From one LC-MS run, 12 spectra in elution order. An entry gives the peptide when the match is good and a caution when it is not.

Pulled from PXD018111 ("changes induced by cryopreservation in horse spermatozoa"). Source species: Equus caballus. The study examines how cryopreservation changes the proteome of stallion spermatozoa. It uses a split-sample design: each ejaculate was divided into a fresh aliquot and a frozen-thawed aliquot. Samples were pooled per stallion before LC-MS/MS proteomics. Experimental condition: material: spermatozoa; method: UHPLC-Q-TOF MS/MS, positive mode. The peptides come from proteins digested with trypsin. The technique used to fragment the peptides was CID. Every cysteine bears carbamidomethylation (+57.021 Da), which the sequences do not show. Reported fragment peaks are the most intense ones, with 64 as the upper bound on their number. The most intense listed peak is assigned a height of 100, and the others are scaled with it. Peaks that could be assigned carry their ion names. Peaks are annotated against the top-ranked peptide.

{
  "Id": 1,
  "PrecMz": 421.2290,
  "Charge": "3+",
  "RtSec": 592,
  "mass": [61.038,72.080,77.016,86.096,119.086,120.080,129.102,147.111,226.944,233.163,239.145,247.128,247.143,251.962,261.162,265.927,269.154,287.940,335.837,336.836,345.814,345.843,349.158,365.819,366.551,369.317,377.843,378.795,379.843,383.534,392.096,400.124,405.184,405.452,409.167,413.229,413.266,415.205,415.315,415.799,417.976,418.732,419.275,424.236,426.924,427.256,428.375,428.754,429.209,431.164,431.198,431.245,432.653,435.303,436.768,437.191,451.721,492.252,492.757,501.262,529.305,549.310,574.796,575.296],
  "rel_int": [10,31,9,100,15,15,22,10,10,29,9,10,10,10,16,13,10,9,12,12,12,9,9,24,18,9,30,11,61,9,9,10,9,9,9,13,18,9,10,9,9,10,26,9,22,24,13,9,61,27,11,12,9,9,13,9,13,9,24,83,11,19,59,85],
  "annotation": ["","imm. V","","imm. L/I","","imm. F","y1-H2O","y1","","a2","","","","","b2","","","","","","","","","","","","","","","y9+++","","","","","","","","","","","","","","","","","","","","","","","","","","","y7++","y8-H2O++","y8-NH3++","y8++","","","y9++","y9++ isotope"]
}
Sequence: LFVHNDFNKK
Est. probability: 90%
Taxon: Equus caballus
Order taken from the database: H4-K9

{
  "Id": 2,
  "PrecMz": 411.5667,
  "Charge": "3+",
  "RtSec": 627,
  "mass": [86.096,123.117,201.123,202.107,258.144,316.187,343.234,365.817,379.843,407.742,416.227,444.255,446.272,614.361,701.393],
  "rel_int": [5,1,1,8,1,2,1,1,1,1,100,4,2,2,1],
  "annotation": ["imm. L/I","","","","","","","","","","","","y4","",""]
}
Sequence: FRQNLQGTLR
Est. probability: 60%

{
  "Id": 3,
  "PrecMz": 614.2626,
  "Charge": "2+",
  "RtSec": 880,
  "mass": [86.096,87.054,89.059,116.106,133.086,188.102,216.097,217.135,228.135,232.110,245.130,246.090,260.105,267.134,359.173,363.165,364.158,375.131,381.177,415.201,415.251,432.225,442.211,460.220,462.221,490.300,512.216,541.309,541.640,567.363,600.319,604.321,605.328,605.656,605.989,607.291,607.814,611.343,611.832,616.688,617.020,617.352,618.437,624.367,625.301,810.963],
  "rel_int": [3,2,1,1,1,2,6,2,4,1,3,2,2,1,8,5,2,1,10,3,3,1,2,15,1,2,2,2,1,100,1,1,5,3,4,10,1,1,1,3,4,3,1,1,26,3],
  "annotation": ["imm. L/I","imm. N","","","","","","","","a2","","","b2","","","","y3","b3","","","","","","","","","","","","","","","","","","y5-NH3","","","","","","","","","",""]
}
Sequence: CVDDNIFCGK
Est. probability: 90%
Order taken from the database: C1-V2, D4-F7, C8-K10

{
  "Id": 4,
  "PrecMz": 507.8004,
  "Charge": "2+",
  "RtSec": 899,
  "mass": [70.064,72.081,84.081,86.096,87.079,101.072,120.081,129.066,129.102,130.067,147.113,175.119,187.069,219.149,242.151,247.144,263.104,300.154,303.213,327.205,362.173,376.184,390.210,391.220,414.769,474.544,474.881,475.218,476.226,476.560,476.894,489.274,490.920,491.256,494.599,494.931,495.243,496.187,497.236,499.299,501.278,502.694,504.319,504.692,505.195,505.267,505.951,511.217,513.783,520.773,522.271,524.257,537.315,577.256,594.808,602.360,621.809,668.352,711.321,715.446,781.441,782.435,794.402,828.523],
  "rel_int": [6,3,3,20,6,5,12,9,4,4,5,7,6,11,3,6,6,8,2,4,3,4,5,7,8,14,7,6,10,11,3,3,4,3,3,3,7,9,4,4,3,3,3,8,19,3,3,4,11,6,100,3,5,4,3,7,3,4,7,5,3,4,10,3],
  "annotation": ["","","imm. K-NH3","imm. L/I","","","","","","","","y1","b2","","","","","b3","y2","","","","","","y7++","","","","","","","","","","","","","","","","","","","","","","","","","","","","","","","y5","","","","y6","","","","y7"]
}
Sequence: GELLDAIKR
Est. probability: 90%
Order taken from the database: G1-E2, D5-I7

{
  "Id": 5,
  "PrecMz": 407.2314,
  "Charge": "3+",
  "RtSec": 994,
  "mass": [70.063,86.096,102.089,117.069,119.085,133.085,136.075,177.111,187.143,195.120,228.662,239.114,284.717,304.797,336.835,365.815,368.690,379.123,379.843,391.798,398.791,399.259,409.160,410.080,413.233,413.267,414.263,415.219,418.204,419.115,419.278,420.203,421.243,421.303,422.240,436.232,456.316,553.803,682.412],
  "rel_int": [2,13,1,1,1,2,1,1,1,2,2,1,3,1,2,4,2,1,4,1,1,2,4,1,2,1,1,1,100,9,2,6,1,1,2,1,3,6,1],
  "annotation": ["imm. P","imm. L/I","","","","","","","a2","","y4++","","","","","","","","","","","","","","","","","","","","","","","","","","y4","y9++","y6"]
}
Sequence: ITHWPEPIVK
Est. probability: 90%
Taxon: Equus caballus
Order taken from the database: T2-W4, P5-E6, P7-K10

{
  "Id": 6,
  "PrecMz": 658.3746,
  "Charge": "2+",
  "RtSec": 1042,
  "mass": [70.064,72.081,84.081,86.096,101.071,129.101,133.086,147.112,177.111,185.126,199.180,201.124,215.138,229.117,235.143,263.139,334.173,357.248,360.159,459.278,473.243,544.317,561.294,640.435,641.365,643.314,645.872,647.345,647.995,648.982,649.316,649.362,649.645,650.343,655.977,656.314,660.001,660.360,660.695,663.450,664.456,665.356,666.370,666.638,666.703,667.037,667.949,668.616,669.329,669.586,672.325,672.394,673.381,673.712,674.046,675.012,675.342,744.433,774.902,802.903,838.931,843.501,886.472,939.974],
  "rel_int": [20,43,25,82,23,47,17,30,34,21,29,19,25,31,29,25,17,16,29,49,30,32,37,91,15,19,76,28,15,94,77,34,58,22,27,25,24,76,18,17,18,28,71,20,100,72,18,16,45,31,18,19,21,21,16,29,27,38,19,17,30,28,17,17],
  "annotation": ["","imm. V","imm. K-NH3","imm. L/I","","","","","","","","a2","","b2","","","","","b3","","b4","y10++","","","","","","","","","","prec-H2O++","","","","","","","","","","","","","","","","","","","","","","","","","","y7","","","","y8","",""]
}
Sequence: EVMIVGVGDKIR
Est. probability: 90%
Order taken from the database: E1-V2, G6-R12

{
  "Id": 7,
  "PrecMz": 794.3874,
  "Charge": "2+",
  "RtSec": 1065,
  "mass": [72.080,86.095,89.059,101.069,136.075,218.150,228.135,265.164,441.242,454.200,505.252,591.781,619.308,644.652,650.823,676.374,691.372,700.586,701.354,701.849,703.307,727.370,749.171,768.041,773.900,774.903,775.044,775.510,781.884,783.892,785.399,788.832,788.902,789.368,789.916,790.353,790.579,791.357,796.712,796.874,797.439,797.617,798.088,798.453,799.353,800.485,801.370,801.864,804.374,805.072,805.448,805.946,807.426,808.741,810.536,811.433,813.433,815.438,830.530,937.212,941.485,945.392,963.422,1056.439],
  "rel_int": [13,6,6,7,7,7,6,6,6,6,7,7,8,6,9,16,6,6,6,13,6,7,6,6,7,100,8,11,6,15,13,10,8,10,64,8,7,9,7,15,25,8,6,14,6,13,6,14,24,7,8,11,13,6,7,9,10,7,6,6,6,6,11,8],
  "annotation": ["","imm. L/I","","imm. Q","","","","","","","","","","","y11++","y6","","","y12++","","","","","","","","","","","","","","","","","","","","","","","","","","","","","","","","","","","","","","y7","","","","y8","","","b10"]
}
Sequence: GETMDLQHGSPFLR
Est. probability: 90%
Taxon: Equus caballus
Order taken from the database: G1-E2, M4-L6, G9-S10, P11-R14

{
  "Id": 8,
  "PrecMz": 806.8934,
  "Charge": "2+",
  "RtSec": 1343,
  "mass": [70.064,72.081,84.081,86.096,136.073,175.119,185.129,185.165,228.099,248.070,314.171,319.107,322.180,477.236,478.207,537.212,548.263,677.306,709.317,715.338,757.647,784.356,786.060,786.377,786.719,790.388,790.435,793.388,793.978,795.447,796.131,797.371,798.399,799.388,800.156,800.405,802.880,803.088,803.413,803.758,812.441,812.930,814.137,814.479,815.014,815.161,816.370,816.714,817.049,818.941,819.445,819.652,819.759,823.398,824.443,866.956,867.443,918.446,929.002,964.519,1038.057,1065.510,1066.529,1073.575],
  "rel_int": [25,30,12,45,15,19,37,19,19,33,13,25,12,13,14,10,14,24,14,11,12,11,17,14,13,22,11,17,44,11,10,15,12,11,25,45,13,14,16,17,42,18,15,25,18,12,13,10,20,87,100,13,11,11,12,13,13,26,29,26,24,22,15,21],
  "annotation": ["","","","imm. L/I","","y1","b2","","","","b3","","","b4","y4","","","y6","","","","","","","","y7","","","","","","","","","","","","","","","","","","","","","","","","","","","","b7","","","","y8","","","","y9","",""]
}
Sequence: IAEYAFQLAQDMGR
Est. probability: 99%
Taxon: Equus caballus
Order taken from the database: I1-A2, A9-Q10, D11-G13

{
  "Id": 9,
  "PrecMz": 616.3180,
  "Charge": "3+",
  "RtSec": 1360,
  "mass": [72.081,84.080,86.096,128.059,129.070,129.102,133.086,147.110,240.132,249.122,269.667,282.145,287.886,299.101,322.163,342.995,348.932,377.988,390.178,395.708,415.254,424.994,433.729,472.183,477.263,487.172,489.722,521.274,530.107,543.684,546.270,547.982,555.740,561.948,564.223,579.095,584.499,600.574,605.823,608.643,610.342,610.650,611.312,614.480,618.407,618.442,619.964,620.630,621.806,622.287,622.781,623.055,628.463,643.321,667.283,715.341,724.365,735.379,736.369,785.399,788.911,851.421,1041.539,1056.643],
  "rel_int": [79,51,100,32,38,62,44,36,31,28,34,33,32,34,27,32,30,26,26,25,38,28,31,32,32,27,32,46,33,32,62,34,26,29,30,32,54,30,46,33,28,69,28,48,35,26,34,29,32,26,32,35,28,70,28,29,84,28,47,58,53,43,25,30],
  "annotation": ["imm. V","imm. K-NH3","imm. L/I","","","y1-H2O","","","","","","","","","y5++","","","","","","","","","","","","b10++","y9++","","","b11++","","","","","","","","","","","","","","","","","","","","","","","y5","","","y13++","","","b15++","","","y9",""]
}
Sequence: AAEKGYSVGDLLHEVMK
Est. probability: 90%
Taxon: Equus caballus
Order taken from the database: A1-K4, G5-V8, G9-D10, H13-V15, M16-K17

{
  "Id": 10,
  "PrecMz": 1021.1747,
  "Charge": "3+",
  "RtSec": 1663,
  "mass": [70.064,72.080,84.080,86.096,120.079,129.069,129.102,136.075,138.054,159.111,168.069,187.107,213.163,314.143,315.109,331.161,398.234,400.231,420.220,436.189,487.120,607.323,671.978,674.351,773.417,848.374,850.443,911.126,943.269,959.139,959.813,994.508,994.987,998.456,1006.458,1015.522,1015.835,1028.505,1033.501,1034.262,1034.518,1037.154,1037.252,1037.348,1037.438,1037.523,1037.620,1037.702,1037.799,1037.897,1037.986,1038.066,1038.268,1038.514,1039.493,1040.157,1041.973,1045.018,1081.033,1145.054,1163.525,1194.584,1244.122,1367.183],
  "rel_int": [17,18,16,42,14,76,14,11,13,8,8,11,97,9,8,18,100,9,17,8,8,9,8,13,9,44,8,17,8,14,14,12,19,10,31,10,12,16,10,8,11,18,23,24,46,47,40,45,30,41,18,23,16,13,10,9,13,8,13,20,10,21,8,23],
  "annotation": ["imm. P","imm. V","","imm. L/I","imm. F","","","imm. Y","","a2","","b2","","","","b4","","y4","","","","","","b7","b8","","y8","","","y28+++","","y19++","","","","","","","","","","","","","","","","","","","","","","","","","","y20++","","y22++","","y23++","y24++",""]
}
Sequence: SVGSPFVVEATGAYLSLEETSSHIEAGAPR
Est. probability: 90%
Taxon: Equus caballus
Order taken from the database: S1-V2, G3-S4, P5-F6, E9-A10, G12-S22, H23-A26, G27-R30

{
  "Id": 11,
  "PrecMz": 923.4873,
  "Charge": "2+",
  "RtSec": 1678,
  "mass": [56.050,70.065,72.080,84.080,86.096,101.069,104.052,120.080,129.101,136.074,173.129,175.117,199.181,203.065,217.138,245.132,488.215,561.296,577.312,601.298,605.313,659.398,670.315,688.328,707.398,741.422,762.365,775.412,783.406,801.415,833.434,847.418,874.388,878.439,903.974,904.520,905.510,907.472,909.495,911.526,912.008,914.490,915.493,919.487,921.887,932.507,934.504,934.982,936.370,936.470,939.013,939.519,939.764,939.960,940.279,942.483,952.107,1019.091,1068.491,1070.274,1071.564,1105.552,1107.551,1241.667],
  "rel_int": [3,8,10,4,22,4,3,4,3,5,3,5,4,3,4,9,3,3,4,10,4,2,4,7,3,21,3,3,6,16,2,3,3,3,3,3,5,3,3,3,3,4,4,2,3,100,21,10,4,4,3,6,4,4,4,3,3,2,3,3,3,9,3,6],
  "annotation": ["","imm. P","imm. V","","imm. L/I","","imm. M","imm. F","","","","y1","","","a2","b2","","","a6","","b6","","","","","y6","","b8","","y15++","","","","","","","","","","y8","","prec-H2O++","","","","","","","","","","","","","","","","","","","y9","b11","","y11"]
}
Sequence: IMVGGFGLCGIPENLIR
Est. probability: 90%
Taxon: Equus caballus
Order taken from the database: I1-M2, V3-F6, G7-L8, G10-I11, P12-I16

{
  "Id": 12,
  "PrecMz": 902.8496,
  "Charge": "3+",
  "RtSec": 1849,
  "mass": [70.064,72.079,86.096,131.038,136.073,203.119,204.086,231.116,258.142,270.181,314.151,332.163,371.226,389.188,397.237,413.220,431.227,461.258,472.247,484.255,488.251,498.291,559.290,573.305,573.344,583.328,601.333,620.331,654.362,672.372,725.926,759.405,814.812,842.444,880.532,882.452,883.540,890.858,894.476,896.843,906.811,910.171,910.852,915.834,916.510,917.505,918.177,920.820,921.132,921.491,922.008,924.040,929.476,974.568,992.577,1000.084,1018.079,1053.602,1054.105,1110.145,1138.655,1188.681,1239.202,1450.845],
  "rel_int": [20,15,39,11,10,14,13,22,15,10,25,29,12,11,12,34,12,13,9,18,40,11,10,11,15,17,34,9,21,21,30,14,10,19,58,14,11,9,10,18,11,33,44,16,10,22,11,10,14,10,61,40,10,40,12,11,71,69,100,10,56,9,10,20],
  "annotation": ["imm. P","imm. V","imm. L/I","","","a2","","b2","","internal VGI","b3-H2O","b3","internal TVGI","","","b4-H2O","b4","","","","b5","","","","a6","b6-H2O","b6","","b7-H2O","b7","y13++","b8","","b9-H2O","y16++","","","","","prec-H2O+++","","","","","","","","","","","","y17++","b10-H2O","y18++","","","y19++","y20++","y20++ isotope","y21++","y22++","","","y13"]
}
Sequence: MVTVGIASTSPVLPLPDVMLLARPTK
Est. probability: 90%
Taxon: Equus caballus
Order taken from the database: M1-V2, P11-L13, P14-K26